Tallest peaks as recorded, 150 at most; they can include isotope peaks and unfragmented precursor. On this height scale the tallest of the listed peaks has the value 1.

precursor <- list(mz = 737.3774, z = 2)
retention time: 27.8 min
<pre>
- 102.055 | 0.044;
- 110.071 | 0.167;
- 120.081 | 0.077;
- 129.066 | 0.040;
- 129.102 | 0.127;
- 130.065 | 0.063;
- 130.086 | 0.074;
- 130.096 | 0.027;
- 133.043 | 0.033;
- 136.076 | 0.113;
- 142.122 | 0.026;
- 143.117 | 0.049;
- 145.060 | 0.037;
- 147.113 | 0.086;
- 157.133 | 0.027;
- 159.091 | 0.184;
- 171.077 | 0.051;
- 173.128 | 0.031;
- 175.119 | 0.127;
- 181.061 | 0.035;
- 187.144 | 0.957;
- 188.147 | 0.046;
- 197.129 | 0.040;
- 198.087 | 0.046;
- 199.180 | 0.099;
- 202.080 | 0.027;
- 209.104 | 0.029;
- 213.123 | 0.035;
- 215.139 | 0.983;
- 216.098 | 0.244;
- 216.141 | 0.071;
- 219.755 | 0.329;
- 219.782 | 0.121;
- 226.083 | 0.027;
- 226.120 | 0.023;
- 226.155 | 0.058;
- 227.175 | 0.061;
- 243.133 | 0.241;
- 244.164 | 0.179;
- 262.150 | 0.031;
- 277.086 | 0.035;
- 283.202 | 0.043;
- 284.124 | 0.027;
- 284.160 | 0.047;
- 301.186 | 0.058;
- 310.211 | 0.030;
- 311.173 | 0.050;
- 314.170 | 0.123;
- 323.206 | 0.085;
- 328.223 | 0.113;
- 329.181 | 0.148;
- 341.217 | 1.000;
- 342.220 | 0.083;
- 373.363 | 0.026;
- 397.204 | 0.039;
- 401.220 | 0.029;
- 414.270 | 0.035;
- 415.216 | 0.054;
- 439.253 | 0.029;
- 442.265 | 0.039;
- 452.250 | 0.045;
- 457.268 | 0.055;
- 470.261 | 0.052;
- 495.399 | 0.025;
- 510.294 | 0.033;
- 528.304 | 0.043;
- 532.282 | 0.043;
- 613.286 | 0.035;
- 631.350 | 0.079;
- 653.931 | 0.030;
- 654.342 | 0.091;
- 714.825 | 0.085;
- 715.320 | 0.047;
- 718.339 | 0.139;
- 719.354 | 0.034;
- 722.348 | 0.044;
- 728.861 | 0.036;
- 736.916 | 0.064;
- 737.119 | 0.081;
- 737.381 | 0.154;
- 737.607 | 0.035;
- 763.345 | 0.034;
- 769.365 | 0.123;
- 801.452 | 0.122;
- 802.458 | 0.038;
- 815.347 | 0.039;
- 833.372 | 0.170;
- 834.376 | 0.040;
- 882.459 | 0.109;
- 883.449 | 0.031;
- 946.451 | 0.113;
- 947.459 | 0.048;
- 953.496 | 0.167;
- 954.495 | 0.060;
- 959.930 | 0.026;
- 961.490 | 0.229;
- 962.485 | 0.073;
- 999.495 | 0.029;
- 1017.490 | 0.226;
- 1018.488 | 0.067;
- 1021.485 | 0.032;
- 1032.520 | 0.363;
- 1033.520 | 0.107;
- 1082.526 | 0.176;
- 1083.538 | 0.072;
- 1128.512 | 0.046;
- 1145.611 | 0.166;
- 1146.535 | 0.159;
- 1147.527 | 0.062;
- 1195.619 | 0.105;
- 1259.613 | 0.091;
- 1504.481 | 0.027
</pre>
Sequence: TLIEALDTM(+15.99)EPPK
Estimated confidence: secure, 99%
Not ruled out: n/a
Modifications: oxidation on M9
Molecular formula: C64H108N14O23S
Theoretical neutral mass: 1472.7432 Da
Error: -2.0 ppm
Cleavages seen: 10 of 12
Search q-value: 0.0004
Organism: Plasmodium falciparum
Precursor neutral mass: 1472.740 Da
Stretches of unproven order: T1-L2, T8-M9
Ion assignments:
  147.113 y1
  244.164 y2
  341.217 y3
  470.261 y4
  718.339 y6
  833.372 y7
  946.451 y8
  1017.490 y9
  1146.535 y10
  1259.613 y11
  215.139 b2
  328.223 b3
  457.268 b4
  528.304 b5
  129.102 y1-H2O
  130.086 y1-NH3
  226.155 y2-H2O
  323.206 y3-H2O
  452.250 y4-H2O
  654.342 y6-CH4SO
  815.347 y7-H2O
  882.459 y8-CH4SO
  953.496 y9-CH4SO
  999.495 y9-H2O
  1128.512 y10-H2O
  1195.619 y11-CH4SO
  197.129 b2-H2O
  310.211 b3-H2O
  439.253 b4-H2O
  510.294 b5-H2O
  187.144 a2
  728.861 precursor-NH3 2+
  737.381 precursor 2+
  199.180 int(LI-CO)
  227.175 int(LI)
  243.133 int(IE)
  277.086 int(M(+15.99)E)
  314.170 int(IEA)
  102.055 Imm-E
  188.147 a2 isotope
  216.141 b2 isotope
  342.220 y3 isotope
  834.376 y7 isotope
  947.459 y8 isotope
  954.495 y9-CH4SO isotope
  1018.488 y9 isotope

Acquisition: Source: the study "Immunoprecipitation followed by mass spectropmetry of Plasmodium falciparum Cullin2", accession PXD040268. Species sampled: Plasmodium falciparum 3D7. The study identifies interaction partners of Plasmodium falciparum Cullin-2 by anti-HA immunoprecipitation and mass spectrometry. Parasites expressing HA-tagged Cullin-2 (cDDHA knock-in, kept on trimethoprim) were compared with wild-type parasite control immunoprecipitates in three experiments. Protease: trypsin. MS instrument: Q Exactive HF | fragmentation: HCD.